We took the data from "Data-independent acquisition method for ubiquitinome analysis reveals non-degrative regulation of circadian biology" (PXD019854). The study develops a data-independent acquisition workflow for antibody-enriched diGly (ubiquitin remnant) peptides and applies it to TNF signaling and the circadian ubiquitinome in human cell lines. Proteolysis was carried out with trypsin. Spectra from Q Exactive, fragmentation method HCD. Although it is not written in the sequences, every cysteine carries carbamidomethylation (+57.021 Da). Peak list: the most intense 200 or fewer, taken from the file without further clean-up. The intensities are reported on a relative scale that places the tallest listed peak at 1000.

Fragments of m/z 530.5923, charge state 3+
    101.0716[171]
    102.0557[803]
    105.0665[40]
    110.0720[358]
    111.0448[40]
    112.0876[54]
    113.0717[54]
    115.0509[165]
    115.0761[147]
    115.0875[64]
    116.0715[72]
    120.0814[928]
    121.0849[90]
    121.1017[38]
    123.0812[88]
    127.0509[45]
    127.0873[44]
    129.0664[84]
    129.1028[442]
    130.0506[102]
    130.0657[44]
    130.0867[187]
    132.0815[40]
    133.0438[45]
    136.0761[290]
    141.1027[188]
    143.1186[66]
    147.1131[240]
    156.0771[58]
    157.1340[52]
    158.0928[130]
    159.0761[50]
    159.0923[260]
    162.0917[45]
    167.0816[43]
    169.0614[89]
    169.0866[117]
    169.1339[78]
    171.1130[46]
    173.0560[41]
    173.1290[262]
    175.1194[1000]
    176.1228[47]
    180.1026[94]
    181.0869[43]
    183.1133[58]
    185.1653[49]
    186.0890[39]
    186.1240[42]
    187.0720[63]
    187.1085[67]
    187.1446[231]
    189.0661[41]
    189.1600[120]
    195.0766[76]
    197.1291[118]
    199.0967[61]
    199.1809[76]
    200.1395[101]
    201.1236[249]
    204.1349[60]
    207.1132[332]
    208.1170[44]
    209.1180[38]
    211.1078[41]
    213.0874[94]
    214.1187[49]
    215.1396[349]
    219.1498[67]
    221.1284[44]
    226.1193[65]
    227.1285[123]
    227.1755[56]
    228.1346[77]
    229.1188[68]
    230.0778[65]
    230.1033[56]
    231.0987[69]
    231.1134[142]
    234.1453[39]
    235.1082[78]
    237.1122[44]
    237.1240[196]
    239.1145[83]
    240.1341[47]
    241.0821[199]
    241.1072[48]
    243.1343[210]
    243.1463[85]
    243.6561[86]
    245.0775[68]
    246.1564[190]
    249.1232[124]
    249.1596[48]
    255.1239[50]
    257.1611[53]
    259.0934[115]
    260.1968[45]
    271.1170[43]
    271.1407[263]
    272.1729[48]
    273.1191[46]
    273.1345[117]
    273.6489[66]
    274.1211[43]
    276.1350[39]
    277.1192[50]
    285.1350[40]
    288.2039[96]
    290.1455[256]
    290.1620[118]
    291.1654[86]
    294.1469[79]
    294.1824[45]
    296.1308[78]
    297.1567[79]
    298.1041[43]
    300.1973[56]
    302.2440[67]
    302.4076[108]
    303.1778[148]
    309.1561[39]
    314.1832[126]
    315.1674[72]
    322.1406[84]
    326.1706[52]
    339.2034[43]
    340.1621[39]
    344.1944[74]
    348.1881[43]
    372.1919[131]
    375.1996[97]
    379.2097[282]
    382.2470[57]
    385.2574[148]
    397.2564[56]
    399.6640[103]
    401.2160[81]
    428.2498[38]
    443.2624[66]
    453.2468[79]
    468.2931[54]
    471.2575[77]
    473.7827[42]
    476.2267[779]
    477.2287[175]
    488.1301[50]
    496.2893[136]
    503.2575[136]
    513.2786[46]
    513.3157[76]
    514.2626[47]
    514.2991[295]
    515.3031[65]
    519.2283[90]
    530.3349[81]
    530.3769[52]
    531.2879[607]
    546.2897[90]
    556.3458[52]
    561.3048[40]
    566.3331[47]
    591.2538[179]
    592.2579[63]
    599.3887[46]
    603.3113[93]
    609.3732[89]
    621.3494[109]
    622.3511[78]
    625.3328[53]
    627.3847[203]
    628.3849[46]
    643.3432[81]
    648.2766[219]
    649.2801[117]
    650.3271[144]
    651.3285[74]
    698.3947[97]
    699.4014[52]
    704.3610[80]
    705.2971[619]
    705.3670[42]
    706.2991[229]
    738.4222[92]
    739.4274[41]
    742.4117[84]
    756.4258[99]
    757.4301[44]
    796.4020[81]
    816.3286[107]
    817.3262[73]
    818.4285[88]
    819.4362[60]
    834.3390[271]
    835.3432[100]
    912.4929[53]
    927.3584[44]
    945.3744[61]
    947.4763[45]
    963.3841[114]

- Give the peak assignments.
  175.12 [y1], 290.15 [y2], 476.23 [y3], 591.25 [y4], 296.13 [y4 2+], 648.28 [y5], 705.30 [y6], 834.34 [y7], 963.38 [y8], 314.18 [b2], 401.22 [b3], 514.30 [b4], 627.38 [b5], 756.43 [b6], 158.09 [y1-NH3], 273.12 [y2-NH3], 230.10 [y3-NH3 2+], 816.33 [y7-H2O], 945.37 [y8-H2O], 297.16 [b2-NH3], 496.29 [b4-H2O], 609.37 [b5-H2O], 738.42 [b6-H2O], 599.39 [a5], 230.08 [int GGD], 443.26 [int K(+114.04)SL], 556.35 [int K(+114.04)SLI], 102.06 [imm(E)], 112.09 [imm(R-NH3)], 159.09 [imm(W)], 176.12 [y1 iso1], 477.23 [y3 iso1], 515.30 [b4 iso1], 592.26 [y4 iso1], 628.38 [b5 iso1], 649.28 [y5 iso1], 706.30 [y6 iso1], 739.43 [b6-H2O iso1], 757.43 [b6 iso1], 817.33 [y7-H2O iso1], 835.34 [y7 iso1]

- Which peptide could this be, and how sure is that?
  AK(+114.04)SLIEEGGDWDR (prob. 0.99)

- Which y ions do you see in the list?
  y1, y2, y3, y4, y5, y6, y7 and y8.

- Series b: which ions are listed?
  b2, b3, b4, b5 and b6.